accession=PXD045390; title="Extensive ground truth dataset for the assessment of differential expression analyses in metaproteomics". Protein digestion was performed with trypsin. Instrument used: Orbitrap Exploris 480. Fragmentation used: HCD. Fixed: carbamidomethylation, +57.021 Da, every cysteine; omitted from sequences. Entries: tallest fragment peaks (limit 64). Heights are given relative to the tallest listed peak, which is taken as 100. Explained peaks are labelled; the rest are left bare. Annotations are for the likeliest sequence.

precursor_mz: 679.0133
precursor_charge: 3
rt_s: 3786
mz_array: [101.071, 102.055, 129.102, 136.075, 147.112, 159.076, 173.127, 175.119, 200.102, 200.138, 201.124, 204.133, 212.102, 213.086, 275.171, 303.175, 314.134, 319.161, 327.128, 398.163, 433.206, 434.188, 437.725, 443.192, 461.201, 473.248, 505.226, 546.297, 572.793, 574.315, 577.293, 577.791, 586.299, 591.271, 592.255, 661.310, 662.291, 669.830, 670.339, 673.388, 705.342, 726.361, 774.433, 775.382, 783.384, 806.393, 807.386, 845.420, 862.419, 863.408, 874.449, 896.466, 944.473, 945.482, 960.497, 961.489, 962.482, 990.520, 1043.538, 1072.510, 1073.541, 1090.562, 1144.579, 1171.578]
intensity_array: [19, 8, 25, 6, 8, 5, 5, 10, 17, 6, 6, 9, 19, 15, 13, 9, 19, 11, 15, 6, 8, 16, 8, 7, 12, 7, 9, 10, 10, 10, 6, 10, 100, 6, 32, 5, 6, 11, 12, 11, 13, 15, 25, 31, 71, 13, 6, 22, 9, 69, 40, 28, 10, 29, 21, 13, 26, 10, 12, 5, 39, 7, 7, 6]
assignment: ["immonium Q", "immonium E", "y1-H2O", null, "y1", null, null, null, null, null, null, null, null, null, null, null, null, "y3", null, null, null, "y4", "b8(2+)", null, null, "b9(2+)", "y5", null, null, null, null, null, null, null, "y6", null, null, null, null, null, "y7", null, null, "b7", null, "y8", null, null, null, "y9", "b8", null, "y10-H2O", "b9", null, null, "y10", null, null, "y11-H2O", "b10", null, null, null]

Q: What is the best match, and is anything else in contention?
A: KISTSEEVAQVGTISAN(+0.98)GDK
Reliability: 98%

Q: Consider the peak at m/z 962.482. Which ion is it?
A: The peak at m/z 962.482 is y10: the last 10 residues (VGTISANGDK), charge 1+.

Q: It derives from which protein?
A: Chaperonin GroEL 1 (groEL1, Q1MKX4, Rhizobium johnstonii), residues 137 to 156 (shared; other genes: 1).

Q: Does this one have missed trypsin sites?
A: The peptide has 1, after K1.

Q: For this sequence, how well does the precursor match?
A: The error is +3.1 ppm relative to the theoretical m/z of 679.0112.